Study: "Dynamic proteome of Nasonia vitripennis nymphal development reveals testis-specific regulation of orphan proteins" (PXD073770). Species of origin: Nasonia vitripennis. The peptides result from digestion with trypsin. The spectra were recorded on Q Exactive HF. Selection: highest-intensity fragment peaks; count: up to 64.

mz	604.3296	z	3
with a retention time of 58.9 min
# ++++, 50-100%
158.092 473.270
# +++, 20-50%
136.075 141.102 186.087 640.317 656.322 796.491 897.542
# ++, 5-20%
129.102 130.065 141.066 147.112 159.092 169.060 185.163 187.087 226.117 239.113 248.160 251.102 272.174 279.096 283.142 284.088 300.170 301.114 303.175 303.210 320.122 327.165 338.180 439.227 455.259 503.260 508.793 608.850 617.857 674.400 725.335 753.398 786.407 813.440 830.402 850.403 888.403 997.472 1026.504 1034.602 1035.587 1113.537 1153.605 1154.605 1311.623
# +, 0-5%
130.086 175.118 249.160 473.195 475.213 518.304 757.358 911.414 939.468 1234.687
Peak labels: y1-H2O+ = 129.10, y1-NH3+ = 130.09, imm(Y) = 136.08, y1+ = 147.11, a2+ = 158.09, b2-NH3+ = 169.06, b2+ = 186.09, PQ internal = 226.12, HT internal = 239.11, y2+ = 248.16, DY-CO internal = 251.10, DY internal = 279.10, b3-NH3+ = 284.09, b3+ = 301.11, PQT internal = 327.17, TVH internal = 338.18, TVHT internal = 439.23, y4-H2O+ = 455.26, y4+ = 473.27, y9-H2O++ = 508.79, y11-H2O++ = 608.85, y11++ = 617.86, y12++ = 674.40, y7+ = 796.49, y14++ = 813.44, y8+ = 897.54, b9-H2O+ = 997.47, y9+ = 1034.60
Peptide matches:
1. NADYITVHTPLIPQTK | 0.99
Formula: C82H131N21O25 | Precursor mass error: +2.5 ppm | Bond coverage: 10 of 15 | From protein: D-3-phosphoglycerate dehydrogenase (100116297, A0A7M7G255) | Neutral mass: 1809.967 Da | Residues whose order the peaks leave open: N1-A2, T6-V7, P10-I12, P13-Q14
Likely interfering peptide: LWSNPTSSWIHAEQR [z=3] - y1+ = 175.12, b2+ = 300.17, y2+ = 303.18, y5+ = 640.32, y6+ = 753.40, y8+ = 1026.50, y9+ = 1113.54